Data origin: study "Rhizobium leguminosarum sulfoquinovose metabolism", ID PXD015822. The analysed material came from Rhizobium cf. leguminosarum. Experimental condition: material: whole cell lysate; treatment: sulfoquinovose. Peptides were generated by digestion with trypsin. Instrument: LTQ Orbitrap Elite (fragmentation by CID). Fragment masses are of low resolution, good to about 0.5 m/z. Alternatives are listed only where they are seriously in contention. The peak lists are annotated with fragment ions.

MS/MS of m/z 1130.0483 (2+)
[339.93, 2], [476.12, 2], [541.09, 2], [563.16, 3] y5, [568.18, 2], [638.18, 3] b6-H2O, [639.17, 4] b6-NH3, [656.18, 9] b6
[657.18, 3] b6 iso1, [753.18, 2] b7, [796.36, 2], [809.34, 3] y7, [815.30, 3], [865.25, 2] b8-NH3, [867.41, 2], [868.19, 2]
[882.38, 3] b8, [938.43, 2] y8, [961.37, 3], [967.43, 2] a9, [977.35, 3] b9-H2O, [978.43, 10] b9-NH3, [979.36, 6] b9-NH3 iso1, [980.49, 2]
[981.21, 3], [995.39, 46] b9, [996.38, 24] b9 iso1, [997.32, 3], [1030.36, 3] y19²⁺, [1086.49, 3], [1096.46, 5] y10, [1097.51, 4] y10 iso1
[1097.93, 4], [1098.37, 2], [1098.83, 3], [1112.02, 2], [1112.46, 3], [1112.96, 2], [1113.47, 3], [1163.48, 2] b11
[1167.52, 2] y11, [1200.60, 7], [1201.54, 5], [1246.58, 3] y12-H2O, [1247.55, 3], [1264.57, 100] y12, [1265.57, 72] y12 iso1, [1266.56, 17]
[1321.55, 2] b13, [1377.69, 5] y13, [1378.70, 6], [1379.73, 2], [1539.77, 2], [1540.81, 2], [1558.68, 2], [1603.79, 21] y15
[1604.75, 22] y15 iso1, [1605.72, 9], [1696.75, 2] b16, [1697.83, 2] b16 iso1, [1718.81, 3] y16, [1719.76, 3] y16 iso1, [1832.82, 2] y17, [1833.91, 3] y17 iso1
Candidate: AQVQNDPEIPAGTEM(ox)VSTTVR - 0.99
Modified residues: oxidation on M15 | Elemental formula: C93H155N27O36S | Precursor mass error: -1.3 ppm | Matched intensity: 79% | Bond coverage: 12 of 20 | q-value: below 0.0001 | Precursor neutral mass: 2258.082 Da